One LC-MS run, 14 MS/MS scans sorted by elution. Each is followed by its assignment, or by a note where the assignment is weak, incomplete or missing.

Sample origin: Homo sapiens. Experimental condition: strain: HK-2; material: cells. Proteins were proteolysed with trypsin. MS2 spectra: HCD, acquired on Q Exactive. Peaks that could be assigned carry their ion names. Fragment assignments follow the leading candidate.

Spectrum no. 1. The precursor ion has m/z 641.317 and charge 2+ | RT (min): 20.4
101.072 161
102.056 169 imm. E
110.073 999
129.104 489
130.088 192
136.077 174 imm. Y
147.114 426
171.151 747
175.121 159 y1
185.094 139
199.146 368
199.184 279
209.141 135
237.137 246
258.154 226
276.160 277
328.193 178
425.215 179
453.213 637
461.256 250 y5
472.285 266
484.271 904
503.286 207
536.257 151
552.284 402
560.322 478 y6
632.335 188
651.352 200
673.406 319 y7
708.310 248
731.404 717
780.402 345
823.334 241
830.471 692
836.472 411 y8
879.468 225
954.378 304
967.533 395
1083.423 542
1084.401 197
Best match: SGDGEYIVAGSAR, probability 90%
Species: Homo sapiens

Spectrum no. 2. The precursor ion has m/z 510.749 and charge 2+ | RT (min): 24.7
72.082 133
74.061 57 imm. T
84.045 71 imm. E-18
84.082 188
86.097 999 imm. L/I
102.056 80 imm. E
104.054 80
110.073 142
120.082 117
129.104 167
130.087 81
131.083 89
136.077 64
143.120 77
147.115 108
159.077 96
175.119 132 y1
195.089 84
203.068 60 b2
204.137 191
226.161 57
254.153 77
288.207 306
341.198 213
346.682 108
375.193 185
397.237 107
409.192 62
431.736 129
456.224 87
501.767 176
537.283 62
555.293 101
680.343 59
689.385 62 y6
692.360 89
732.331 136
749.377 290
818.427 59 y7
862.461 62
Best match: SDEGGWLTR, probability 45%

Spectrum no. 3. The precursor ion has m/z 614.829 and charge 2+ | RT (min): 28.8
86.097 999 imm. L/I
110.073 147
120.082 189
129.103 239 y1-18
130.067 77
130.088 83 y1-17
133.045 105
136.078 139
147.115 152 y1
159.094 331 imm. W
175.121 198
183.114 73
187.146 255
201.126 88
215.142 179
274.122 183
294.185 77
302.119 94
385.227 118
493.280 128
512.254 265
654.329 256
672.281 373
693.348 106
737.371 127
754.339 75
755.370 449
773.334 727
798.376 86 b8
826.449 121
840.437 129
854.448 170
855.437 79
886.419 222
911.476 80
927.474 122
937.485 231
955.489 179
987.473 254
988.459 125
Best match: WGPGLETGQVGK, probability 40%

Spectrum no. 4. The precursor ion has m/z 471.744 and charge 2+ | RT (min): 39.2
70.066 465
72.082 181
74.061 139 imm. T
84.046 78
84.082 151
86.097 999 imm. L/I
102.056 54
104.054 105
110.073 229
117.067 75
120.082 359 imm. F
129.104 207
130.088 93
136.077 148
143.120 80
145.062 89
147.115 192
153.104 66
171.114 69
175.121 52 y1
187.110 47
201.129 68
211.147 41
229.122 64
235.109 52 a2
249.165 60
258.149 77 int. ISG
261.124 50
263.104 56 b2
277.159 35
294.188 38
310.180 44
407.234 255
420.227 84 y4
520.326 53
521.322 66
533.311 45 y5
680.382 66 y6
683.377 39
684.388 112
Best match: FDFISGTR, probability 70%

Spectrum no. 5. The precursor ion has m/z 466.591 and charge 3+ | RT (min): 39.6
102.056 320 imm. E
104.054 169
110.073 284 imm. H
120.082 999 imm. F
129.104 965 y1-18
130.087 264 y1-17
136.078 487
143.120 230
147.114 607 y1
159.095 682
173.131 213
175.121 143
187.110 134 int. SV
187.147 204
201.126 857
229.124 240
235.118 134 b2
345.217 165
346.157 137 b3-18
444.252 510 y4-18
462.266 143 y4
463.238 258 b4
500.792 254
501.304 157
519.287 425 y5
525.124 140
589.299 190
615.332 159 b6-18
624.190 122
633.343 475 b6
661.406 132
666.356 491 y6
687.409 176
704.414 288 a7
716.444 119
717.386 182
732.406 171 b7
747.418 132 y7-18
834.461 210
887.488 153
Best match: HPEVIGVFGESVK, probability 99%
Species: Homo sapiens

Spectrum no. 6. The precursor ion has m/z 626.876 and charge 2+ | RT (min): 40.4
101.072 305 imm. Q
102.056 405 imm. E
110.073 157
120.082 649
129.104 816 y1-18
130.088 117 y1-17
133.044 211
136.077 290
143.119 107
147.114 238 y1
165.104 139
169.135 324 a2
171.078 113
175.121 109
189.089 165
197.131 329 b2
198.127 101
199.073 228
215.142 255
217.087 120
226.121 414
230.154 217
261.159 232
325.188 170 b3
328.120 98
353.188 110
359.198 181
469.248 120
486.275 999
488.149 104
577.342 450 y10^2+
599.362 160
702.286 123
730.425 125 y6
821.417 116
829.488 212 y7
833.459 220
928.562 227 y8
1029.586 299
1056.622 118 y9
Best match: VPQVVNVQELK, probability 99%
Species: Homo sapiens

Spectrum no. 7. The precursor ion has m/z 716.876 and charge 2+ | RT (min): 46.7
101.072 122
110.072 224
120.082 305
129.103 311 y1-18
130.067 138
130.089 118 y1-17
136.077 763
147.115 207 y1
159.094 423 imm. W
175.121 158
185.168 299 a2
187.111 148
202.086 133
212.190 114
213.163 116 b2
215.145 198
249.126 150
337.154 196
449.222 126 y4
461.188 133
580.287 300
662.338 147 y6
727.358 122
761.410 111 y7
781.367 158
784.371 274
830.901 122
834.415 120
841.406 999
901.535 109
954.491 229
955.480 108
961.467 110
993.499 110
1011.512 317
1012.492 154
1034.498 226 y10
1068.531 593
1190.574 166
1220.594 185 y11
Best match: VIWGTDVNVAAC(+57.02)K, probability 99%
Species: Homo sapiens

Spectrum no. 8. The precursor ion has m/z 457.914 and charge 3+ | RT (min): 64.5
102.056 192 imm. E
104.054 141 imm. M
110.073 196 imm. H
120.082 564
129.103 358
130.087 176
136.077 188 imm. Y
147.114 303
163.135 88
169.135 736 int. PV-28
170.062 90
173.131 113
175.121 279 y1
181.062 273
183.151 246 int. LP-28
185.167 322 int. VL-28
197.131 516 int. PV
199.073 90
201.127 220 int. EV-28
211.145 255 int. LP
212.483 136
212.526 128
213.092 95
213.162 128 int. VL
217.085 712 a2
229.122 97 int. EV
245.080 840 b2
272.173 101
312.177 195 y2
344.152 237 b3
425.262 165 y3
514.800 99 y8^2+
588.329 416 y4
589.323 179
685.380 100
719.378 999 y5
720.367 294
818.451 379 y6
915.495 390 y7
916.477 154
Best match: DEVLPVMYIHR, probability 99%
Species: Homo sapiens

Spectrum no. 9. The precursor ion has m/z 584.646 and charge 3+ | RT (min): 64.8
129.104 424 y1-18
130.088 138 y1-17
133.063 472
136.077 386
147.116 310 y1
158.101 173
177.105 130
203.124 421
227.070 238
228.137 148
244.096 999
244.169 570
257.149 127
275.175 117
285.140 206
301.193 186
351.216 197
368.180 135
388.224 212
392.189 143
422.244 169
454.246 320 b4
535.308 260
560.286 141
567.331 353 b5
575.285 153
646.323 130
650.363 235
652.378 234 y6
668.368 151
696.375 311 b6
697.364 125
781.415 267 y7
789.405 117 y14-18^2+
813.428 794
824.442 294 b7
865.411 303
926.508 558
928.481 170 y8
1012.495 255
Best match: RPAELEQFESTIGFK, probability 99%
Species: Homo sapiens

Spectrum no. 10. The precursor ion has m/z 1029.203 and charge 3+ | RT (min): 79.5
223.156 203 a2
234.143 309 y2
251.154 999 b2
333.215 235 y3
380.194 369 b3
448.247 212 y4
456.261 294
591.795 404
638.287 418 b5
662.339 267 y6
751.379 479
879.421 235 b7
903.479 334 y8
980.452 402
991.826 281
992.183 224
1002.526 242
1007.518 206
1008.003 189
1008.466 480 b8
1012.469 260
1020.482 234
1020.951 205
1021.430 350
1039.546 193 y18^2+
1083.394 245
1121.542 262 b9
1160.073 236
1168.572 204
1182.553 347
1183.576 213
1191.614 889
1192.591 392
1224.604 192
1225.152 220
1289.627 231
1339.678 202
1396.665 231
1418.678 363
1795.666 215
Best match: LHEEEIQELQAQIQEQHVQIDVDVSK, probability 90%
Species: Homo sapiens

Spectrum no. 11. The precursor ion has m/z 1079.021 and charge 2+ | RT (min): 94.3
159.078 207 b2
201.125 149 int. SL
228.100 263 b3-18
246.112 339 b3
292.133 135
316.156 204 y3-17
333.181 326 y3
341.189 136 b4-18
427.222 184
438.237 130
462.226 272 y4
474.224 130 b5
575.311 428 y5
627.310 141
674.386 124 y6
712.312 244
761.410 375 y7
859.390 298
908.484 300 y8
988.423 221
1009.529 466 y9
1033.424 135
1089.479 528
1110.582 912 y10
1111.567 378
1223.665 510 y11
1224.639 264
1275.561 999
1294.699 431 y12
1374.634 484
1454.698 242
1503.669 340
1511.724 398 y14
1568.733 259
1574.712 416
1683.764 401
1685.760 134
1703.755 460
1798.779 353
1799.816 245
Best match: SASLDN(+0.98)GGC(+57.02)ALTTFSVLEGEK, probability 95%
Species: Homo sapiens

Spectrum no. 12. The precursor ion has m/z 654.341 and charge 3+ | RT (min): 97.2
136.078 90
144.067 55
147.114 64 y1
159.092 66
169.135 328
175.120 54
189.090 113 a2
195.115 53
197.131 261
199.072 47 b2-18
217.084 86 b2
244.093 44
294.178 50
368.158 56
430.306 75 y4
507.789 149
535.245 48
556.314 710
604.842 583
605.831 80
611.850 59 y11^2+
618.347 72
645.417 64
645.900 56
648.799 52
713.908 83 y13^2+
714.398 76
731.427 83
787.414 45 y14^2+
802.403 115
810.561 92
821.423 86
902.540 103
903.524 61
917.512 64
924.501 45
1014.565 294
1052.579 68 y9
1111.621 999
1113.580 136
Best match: DTGNFGFGIQEHIDLGIK, probability 90%
Species: Homo sapiens

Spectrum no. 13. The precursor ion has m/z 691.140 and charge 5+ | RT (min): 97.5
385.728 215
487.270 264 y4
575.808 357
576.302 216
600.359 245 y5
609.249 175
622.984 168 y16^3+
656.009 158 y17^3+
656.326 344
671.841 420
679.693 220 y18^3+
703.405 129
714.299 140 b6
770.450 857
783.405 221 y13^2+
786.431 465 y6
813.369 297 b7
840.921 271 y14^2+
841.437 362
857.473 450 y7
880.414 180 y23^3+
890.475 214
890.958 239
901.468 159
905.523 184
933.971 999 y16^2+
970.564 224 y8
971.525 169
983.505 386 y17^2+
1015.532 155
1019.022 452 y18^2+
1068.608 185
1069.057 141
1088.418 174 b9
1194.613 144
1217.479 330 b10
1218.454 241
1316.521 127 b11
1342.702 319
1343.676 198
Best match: ANEFHDVN(+0.98)C(+57.02)EVVAVSVDSHFSHLAWINTPR, probability 80%; else AN(+0.98)EFHDVNC(+57.02)EVVAVSVDSHFSHLAWINTPR, probability 10%
Species: Homo sapiens

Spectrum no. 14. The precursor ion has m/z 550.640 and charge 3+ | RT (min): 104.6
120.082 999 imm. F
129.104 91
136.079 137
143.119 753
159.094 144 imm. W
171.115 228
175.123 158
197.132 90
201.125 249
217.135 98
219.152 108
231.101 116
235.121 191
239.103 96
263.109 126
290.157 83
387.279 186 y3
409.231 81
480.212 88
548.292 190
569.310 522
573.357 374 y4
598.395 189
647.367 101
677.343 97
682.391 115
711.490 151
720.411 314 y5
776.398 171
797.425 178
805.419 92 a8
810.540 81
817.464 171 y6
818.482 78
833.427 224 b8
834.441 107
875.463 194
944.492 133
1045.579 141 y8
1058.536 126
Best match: GALPHEDLPFWLVR, probability 80%